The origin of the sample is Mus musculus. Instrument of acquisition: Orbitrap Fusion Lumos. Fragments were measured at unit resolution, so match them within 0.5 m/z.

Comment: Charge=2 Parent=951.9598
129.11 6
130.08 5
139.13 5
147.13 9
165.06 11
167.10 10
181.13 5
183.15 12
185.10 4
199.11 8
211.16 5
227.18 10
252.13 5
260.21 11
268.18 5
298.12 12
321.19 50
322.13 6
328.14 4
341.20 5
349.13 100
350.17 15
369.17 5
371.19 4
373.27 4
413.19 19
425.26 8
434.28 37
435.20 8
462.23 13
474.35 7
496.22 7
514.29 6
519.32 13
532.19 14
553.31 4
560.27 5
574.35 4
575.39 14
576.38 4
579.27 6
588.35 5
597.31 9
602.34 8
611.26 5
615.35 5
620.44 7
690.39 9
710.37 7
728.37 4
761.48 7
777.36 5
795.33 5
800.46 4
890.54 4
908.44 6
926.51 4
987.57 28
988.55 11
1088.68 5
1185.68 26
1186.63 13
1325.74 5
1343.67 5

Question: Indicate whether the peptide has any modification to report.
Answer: The answer is yes: cyclisation to pyroglutamate on the N-terminus and phosphorylation on S3.

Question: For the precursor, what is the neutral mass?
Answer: Applying (m/z − 1.00728) × 2 yields 1901.905 Da.

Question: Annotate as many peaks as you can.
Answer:
129.11 y1-H2O
147.13 y1
165.06 b2-H2O
183.15 b2
252.13 b3-H3PO4
260.21 y2
349.13 b4-H3PO4
373.27 y3
462.23 b5-H3PO4
474.35 y4
519.32 b6-H3PO4
532.19 a5
560.27 b5
575.39 y5
576.38 y5 isotope
620.44 b7-H3PO4
690.39 y6
761.48 y7
777.36 y15 2+
890.54 y8
987.57 y9
988.55 y9 isotope
1088.68 y10
1185.68 y11
1186.63 y11 isotope
1325.74 y13-H2O
1343.67 y13

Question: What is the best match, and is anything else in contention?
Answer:
- (pyro)-QAS(ph)PLGTPTPEADTTLLK, probability 99%

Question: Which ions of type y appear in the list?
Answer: y1, y2, y3, y4, y5, y6, y7, y8, y9, y10, y11, y13 and y15.